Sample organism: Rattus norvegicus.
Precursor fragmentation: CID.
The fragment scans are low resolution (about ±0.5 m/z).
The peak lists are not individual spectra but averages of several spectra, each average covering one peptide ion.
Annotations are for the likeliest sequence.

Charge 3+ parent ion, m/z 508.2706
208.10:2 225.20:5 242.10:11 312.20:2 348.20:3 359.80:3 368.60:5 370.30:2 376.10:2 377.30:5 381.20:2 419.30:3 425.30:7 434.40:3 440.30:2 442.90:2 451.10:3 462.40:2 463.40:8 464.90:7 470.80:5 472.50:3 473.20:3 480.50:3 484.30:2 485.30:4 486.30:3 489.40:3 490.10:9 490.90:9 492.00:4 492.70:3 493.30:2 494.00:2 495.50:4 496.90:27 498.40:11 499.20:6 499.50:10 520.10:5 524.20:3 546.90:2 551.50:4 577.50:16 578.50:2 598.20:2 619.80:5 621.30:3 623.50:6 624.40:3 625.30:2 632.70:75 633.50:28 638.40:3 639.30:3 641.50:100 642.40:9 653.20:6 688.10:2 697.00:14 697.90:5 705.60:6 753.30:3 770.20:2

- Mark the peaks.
  y2+	312.20
y3+	425.30
y10++	577.50
y11++	641.50
b2+	242.10
b3+	370.30
b4+	485.30
y11-H2O++ or y11-NH3++	632.70

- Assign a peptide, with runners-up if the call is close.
  * LQQDLGDQTVLHR - 99%

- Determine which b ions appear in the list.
  b2, b3 and b4.

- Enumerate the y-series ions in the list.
  y2, y3, y10 and y11.

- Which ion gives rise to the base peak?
  Ion: y11++. m/z: 641.50. Corresponds to the last 11 residues (QDLGDQTVLHR), charge 2+.

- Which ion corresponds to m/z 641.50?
  What appears at m/z 641.50 is y11++, namely the last 11 residues (QDLGDQTVLHR), charge 2+.